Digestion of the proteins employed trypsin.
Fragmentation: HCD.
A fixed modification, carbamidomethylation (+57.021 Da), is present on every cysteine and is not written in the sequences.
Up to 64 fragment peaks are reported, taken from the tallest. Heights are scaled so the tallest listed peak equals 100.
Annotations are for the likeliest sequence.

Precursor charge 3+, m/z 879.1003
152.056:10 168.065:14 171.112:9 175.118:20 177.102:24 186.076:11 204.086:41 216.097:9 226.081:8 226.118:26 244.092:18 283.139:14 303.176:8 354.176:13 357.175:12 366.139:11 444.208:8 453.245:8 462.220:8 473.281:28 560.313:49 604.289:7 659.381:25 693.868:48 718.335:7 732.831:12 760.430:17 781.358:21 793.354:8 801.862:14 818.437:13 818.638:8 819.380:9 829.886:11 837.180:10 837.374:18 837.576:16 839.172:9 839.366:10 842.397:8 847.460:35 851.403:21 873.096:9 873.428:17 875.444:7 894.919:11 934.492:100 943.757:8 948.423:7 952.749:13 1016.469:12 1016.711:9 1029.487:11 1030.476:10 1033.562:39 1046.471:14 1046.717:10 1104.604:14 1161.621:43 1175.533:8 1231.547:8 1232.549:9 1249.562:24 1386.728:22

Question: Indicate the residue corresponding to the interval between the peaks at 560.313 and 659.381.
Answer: Peak-to-peak difference 99.068; matches valine (V), residue mass 99.068.

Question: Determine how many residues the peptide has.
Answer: It contains 27 residues.

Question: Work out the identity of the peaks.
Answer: y1 +R 175.12, y2 +Q 303.18, y4 +GL 473.28, y5 +S 560.31, y6 +V 659.38, y7 +T 760.43, y8 +S 847.46, y9 +S 934.49, y10 +V 1033.56, y11 +A 1104.60, y12 +G 1161.62, y14 +PQ 1386.73, y14++ 693.87, b5 462.22, b7 +AA 604.29, b8 +N 718.34, b9 +T 819.38, b13 1249.56, b3-H2O 244.09, b4-H2O 357.18, b5-H2O 444.21, b11-H2O 1016.47, b13-H2O 1231.55, parent-H2O+++ 873.10, parent-NH3+++ 873.43, internal AV 171.11, internal NT 216.10, internal PQ 226.12, internal PQG 283.14, internal PQGA 354.18, internal PQGAV 453.25, b13-H2O isotope 1232.55

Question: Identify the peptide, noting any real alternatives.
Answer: {"SSSLSAANTSQTNPQGAVSSTVSGLQR": 0.99}